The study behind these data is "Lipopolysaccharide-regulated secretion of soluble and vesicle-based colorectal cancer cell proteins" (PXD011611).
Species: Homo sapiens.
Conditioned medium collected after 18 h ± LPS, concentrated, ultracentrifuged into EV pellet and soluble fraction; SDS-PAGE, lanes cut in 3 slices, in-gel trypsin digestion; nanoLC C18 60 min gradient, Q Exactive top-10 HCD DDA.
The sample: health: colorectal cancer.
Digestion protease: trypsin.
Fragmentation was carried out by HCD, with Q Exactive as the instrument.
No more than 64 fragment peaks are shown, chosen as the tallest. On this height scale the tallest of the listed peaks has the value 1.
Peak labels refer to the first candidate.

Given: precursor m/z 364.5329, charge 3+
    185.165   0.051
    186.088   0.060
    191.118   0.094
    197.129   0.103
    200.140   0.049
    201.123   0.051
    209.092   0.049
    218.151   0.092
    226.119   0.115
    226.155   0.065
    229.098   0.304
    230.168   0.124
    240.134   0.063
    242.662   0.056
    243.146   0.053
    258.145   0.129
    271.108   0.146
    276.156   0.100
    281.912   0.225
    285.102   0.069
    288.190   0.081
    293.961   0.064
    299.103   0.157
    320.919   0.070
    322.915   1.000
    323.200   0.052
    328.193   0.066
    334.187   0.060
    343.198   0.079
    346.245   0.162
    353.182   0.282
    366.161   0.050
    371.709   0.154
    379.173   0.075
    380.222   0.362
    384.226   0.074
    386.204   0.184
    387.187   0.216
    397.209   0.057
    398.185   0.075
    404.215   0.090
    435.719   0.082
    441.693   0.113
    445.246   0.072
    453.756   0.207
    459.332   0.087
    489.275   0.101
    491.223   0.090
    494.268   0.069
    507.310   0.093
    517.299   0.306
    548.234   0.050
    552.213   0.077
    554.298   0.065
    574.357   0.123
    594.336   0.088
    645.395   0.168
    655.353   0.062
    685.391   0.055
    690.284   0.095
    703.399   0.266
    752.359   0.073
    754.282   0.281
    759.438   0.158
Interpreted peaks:
b2 186.09
y2-H2O 258.15
y2 276.16
y5²⁺ 323.20
y6-NH3²⁺ 371.71
y6²⁺ 380.22
y3-H2O 386.20
y3-NH3 387.19
y3 404.22
y7-NH3²⁺ 445.25
y7²⁺ 453.76
y8²⁺ 489.28
y4 517.30
y5 645.40
y6 759.44
Peptide matches:
1. NAFNKLQEK | 99%
Modifications: none; Mass error: -0.2 ppm; Intensity explained: 29%; Cleavages seen: 7 of 8; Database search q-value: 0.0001; Organism: Homo sapiens; Measured neutral mass: 1090.577 Da; Order taken from the database: E8-K9
Probably co-isolated: TPKGPSSVEDIKAK [z=4] - y2 218.15, y3 346.25, b4 384.23, y4 459.33, y5 574.36, y6 703.40